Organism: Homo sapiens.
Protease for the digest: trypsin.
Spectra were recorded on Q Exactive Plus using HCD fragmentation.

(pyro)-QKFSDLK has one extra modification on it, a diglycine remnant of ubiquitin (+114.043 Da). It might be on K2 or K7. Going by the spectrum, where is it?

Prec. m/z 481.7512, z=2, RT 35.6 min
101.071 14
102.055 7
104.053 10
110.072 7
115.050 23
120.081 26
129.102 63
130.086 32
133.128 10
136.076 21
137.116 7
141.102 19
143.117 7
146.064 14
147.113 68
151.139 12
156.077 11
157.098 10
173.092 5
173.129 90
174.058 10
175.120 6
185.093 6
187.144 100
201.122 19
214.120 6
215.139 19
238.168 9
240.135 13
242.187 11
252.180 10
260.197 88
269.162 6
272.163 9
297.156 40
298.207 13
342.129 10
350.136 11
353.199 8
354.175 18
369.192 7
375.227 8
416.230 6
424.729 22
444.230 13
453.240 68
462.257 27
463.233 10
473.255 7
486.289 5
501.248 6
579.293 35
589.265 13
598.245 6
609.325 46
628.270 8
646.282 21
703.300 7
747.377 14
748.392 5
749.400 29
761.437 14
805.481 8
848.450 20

Compatible with y1 at 147.113, y2 at 260.197 and y5 at 609.325: K2. Not compatible: K7. The site is K2, that is, (pyro)-QK(gg)FSDLK.

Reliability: near certain, 99%
Annotation: 101.071 immonium Q; 120.081 immonium F; 129.102 y1-H2O; 130.086 y1-NH3; 147.113 y1; 242.187 y2-H2O; 260.197 y2; 350.136 int FSD; 354.175 b2; 375.227 y3; 462.257 y4; 473.255 a3; 501.248 b3; 609.325 y5; 703.300 b5